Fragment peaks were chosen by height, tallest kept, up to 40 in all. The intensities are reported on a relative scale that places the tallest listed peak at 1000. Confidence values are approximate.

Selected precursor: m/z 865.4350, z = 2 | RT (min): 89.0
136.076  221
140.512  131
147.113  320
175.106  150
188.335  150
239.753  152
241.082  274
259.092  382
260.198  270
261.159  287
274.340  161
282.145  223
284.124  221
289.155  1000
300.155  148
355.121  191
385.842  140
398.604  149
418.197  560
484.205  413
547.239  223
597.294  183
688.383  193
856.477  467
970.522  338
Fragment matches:
147.113,y1
260.198,y2
688.383,y6
856.477,y8
970.522,y9
289.155,b2
418.197,b3
547.239,b4
261.159,a2
241.082,internal-EE-H2O
259.092,internal-EE
284.124,internal-PAD
484.205,internal-PADAE
Ranked matches:
* (fo)-FIEENVNPADAEILK (probable, 90%)
PTMs: formylation on the N-terminus
Calculated monoisotopic mass: 1728.8570 Da
Explained intensity: 71%
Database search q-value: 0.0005
From protein: Acetyl-CoA carboxylase (CUT6, A0A9P8NP38)
Residues: 881-895
Species: Aspergillus fumigatus
Observed mass: 1728.855 Da
Stretches of unproven order: F1-I2, N5-V6, P8-A9, D10-I13

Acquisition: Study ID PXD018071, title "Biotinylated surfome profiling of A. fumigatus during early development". Species sampled: Aspergillus fumigatus CEA10. The sample: strain: CEA10; extract: SDS buffer extract. Protease: trypsin. Data were collected on Q Exactive HF.